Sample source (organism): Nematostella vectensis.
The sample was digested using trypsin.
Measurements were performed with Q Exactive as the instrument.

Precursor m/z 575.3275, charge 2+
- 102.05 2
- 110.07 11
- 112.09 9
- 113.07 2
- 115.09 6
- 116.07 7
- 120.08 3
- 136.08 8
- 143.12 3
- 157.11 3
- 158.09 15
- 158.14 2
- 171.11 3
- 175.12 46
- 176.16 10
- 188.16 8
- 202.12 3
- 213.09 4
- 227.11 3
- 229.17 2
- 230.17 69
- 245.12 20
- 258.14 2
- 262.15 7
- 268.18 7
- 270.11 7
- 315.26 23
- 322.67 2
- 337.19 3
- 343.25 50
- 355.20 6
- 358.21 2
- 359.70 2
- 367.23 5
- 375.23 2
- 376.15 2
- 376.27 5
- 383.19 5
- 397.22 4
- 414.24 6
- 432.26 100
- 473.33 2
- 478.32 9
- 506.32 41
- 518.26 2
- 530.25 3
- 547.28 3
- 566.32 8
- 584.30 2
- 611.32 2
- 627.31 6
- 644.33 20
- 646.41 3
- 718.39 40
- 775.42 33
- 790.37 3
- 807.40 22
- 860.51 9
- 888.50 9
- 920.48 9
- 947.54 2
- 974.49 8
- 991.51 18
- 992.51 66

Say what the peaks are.
mz,ion
175.12,y1+
262.15,y2+
375.23,y3+
432.26,y4+
547.28,y5+
644.33,y6+
322.67,y6++
807.40,y7+
343.25,b1+
506.32,b2+
718.39,b4+
775.42,b5+
888.50,b6+
157.11,y1-H2O+
158.09,y1-NH3+
245.12,y2-NH3+
358.21,y3-NH3+
414.24,y4-H2O+
530.25,y5-NH3+
627.31,y6-NH3+
790.37,y7-NH3+
315.26,a1+
478.32,a2+
860.51,a6+
566.32,p-H2O++
143.12,int. GL-CO
171.11,int. GL
213.09,int. PD
258.14,int. GLS
270.11,int. PDG
376.15,int. YPD
383.19,int. PDGL
112.09,imm. R-NH3
136.08,imm. Y
230.17,whole tag

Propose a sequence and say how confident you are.
1. (tmt)-LYPDGLSR 0.99

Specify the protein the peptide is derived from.
V-type proton ATPase subunit (NEMVEDRAFT_v1g128006, A7SQT8), residues 247 to 254.

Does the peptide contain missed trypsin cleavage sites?
Missed sites: 0.

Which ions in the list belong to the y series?
y1, y2, y3, y4, y5, y6 and y7.